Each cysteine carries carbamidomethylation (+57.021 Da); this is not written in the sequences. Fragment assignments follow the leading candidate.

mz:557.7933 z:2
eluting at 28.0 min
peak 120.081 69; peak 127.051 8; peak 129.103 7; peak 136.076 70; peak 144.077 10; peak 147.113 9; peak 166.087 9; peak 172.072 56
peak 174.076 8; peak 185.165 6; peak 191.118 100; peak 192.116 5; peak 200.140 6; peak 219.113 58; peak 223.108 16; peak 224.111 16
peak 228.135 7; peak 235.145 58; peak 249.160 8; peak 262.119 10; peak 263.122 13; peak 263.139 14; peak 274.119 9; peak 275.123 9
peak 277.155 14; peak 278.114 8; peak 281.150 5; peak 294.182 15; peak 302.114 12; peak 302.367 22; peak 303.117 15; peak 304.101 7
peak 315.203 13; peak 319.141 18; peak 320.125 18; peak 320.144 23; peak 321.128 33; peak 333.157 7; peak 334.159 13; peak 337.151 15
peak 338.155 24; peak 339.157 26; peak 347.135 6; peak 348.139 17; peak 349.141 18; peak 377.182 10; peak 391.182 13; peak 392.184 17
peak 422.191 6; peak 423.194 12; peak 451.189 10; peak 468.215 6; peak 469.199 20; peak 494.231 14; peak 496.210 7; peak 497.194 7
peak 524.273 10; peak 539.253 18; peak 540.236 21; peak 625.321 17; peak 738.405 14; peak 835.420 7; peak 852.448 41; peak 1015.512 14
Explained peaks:
mz,ion
147.113,y1 +K
294.182,y2 +F
524.273,y4 +TE
625.321,y5 +T
738.405,y6 +L
852.448,y7 +N
1015.512,y8 +Y
263.139,b2 +VY
377.182,b3 +N
129.103,y1-H2O
277.155,y2-NH3
835.420,y7-NH3
235.145,a2
120.081,imm F
136.076,imm Y
Peptide call: VYNLTTEFK
Probability correct: 99%
Modified residues: none
Backbone bonds with an ion: 7 of 8
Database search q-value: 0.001
Neutral mass: 1113.572 Da
Residues the ladder does not order: T6-E7

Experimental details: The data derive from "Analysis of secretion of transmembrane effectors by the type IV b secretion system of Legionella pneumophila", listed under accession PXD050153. Derived from Legionella pneumophila. Proteolytic enzyme: trypsin. The instrument was Q Exactive, and the fragmentation method was HCD.